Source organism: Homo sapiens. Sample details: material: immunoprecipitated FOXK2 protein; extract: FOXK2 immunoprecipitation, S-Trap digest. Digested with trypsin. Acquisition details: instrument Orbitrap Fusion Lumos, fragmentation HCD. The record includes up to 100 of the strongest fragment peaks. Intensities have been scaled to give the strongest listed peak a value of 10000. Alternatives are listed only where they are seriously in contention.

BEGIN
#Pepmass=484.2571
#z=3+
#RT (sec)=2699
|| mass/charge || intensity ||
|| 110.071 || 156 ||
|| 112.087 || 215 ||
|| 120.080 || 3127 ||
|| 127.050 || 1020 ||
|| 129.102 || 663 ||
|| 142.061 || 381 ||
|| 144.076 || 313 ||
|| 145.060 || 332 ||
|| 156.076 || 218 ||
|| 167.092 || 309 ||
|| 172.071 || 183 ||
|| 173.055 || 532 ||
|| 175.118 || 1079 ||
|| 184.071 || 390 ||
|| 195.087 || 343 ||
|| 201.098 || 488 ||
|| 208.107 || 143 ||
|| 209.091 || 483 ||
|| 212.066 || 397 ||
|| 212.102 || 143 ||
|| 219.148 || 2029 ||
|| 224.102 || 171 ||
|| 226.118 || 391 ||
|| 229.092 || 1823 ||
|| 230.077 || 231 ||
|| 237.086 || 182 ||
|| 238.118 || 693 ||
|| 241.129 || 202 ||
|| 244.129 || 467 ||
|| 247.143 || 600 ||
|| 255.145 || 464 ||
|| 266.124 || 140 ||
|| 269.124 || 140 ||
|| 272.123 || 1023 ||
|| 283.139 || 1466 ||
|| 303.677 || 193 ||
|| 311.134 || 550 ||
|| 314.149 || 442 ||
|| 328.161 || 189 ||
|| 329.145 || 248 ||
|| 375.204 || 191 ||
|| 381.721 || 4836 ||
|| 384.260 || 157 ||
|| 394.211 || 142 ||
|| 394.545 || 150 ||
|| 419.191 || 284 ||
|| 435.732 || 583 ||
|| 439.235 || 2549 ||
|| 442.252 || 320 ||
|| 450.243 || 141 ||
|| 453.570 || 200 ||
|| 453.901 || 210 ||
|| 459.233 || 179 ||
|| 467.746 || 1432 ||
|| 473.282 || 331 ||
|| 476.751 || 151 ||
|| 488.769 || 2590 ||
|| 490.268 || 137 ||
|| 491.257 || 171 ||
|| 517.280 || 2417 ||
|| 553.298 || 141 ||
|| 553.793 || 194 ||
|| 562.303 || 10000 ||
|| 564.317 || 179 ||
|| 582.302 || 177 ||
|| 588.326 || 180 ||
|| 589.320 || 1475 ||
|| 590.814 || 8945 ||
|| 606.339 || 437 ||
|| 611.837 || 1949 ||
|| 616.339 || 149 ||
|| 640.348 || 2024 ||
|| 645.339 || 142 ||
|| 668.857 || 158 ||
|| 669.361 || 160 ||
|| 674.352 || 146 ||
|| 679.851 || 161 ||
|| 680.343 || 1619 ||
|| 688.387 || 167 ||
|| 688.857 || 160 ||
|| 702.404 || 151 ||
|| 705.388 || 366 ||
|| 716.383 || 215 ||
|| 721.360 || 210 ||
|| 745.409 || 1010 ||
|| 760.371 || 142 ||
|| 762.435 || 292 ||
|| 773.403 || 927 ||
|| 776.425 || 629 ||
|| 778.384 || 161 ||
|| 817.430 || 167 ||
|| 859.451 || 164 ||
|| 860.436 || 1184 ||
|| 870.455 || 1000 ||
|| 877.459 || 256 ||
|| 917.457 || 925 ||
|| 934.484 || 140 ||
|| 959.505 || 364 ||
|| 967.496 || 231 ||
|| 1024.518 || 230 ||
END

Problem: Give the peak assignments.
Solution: y9^2 at 562.303; y6^2 at 381.721; imm F at 120.080; y8^2 at 488.769; y7^2 at 439.235; internal VF-CO at 219.148; y11^2 at 640.348; y10^2 at 611.837; b2 at 229.092; y4-NH3 at 589.320; y7-NH3 at 860.436; y1 at 175.118; internal VDG at 272.123; y6-NH3 at 745.409; internal VF at 247.143; b3-NH3 at 311.134; internal DG at 173.055; a2 at 201.098; b2-NH3 at 212.066; y8-NH3 at 959.505; internal DG-CO at 145.060; y3-NH3 at 442.252; a1 at 144.076; y6 at 762.435; internal FVDG at 419.191; y7 at 877.459; imm R-NH3 at 112.087; y9-NH3^2 at 553.793; y4^2 at 303.677; y9^3 at 375.204; b3 at 328.161; b1 at 172.071; y5-NH3 at 688.387; y7-H2O at 859.451; y9-H2O^2 at 553.298

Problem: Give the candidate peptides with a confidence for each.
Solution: [+57.0215]-NGVFVDGVFQRR
Reliability: 85%
Other possibilities: n/a